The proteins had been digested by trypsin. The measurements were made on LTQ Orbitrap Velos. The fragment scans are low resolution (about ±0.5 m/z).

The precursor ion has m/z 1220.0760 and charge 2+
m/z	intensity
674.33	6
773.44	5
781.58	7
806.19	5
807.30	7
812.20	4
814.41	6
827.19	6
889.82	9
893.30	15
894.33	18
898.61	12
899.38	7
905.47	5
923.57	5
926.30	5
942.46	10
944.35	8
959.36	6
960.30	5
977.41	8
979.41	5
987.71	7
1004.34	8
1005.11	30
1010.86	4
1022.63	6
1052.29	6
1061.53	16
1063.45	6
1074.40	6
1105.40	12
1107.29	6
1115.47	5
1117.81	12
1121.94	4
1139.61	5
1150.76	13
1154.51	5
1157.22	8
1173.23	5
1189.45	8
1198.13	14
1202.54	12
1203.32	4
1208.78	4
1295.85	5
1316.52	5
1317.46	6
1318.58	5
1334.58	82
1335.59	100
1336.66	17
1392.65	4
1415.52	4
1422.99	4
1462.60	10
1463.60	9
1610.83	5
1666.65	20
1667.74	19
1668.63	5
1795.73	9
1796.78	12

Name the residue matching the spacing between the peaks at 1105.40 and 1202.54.
Spacing 97.14 -> proline (P), residue mass 97.05.

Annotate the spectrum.
m/z 806.19: y6
m/z 905.47: y7
m/z 1063.45: y9
m/z 1150.76: y10
m/z 1334.58: y12
m/z 1462.60: y13
m/z 1666.65: y15
m/z 1795.73: y16
m/z 898.61: y16++
m/z 1061.53: y19++
m/z 977.41: b9
m/z 1105.40: b10
m/z 1202.54: b11
m/z 1316.52: y12-H2O
m/z 812.20: b8-H2O
m/z 959.36: b9-H2O
m/z 1415.52: b14-H2O
m/z 1463.60: y13 isotope
m/z 1667.74: y15 isotope

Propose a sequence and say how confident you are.
- TSENPDEGFKPSSGTVQELNFR, firm, 99%

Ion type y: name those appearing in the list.
y6, y7, y9, y10, y12, y13, y15, y16 and y19.